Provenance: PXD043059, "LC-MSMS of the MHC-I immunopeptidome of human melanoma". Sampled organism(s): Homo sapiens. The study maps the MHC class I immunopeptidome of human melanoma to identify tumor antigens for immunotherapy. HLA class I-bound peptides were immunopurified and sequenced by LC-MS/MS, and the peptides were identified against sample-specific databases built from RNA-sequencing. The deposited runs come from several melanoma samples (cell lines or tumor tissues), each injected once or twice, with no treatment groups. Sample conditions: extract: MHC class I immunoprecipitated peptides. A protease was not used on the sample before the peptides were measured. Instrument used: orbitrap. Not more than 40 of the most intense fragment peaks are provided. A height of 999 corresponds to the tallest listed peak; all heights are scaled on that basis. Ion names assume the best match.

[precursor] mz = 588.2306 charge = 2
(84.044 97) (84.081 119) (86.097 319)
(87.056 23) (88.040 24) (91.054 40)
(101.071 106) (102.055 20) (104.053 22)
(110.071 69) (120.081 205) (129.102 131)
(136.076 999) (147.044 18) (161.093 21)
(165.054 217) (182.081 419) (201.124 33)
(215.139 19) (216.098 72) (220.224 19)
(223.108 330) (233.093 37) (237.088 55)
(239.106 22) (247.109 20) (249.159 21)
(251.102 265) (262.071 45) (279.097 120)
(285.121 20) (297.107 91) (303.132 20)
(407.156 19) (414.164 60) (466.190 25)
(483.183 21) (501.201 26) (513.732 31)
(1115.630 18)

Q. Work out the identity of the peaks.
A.
136.08 immonium Y
182.08 y1
223.11 a2
251.10 b2
279.10 y2-H2O
101.07 immonium Q
84.04 immonium Q-NH3
297.11 y2
216.10 int. SQ
414.16 b3
233.09 b2-H2O
501.20 b4
466.19 int. YSSQ
88.04 immonium D
483.18 b4-H2O
285.12 int. SSQ-H2O
303.13 int. SSQ
407.16 int. QYD

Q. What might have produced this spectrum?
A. SYYSSQYDY
Confidence: secure, 99%

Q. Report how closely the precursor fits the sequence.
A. Error in ppm: +1.0 (calculated m/z 588.2300).